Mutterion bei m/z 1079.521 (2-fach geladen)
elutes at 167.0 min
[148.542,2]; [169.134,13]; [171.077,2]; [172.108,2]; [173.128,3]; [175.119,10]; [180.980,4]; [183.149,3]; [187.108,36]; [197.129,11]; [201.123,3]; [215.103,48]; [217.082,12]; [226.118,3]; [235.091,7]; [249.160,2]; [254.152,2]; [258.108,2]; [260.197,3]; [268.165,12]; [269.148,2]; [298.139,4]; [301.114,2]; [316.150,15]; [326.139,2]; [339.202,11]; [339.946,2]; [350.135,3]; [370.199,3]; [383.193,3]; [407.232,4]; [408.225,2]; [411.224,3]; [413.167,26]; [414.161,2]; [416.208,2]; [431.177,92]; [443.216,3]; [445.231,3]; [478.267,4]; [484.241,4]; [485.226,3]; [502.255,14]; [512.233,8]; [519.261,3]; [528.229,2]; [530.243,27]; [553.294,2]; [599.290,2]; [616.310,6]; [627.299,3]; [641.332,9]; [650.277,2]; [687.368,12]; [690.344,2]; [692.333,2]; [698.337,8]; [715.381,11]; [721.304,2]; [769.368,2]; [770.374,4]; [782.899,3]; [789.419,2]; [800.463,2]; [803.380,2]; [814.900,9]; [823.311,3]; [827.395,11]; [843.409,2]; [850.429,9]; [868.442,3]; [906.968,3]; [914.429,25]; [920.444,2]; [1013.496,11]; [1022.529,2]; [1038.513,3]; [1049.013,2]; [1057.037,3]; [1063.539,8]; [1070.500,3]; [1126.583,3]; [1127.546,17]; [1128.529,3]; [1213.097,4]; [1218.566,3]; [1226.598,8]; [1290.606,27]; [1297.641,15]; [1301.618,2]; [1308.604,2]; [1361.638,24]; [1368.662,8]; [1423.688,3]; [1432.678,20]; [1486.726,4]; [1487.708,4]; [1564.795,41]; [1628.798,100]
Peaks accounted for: 1628.798 [y15] | 431.177 [b4] | 215.103 [b2] | 1564.795 [y15-CH4SO] | 187.108 [a2] | 530.243 [b5] | 1290.606 [y11] | 413.167 [b4-H2O] | 914.429 [y8] | 1361.638 [y12] | 1432.678 [y13] | 1127.546 [y10] | 316.150 [b3] | 1297.641 [y12-CH4SO] | 169.134 [internal-VP-CO] | 217.082 [internal-TD] | 268.165 [internal-PVA] | 339.202 [internal-PVAA] | 1013.496 [y9] | 197.129 [internal-VP] | 827.395 [y7] | 850.429 [b9-H2O] | 814.900 [y15++] | 641.332 [y5] | 1063.539 [y10-CH4SO] | 1226.598 [b12-H2O] | 512.233 [b5-H2O] | 616.310 [internal-PVAAYN] | 478.267 [y4] | 407.232 [y3] | 298.139 [b3-H2O] | 770.374 [y6] | 260.197 [y2] | 350.135 [internal-GEY] | 1128.529 [b11-NH3] | 201.123 [internal-VT] | 411.224 [internal-DVPV] | 173.128 [internal-VT-CO] | 868.442 [b9] | 782.899 [y15-CH4SO++] | 627.299 [b6]
Candidates, best first:
1) DVTDVPVAAYNVSGEYAM[Oxidation]IK	0.99
Modifications: oxidation on M18; Formula: C95H148N22O33S; Explained intensity: 78%; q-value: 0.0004; Precursor neutral mass: 2157.027 Da; Order taken from the database: D1-V2, I19-K20

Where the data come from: Species: Phormidium sp. OSCR. Sample conditions: material: cell pellet; treatment: 13C-bicarbonate (2% 13C); setting: stirred photobioreactor, 16:8 h light:dark. The protein sample was treated with trypsin for digestion. Mass spectrometer Q Exactive, fragmentation HCD.